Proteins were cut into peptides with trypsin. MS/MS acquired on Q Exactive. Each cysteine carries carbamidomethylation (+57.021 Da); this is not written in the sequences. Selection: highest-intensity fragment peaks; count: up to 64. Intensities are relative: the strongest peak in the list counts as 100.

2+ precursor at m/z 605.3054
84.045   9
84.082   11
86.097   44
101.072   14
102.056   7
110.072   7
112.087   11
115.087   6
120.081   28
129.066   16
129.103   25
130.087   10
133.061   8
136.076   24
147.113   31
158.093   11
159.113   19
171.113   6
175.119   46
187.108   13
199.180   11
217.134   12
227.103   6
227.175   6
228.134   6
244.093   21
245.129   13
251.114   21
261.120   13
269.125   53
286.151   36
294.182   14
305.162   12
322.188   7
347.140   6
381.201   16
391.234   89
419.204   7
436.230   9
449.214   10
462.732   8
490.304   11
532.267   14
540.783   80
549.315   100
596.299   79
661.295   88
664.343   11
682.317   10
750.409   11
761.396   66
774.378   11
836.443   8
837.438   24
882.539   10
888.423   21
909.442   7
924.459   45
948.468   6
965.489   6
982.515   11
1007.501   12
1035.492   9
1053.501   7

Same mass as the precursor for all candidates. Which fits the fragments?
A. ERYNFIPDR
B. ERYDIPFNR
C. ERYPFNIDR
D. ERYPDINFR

D

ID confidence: 0.99
Interpreted peaks:
549.32 y4
661.30 b5
540.78 y8(2+)
596.30 parent-18(2+)
761.40 y6
269.13 b2-17
175.12 y1
924.46 y7
86.10 Imm-L/I
286.15 b2
120.08 Imm-F
136.08 Imm-Y
888.42 b7
381.20 y6(2+)
261.12 internal YP
305.16 y2-17
1007.50 a8
158.09 y1-17
774.38 b6
664.34 y5
112.09 Imm-R-17
449.21 b3
436.23 y3
84.05 Imm-E-18
1035.49 b8
462.73 y7(2+)
419.20 y3-17
102.06 a1
322.19 y2
228.13 internal IN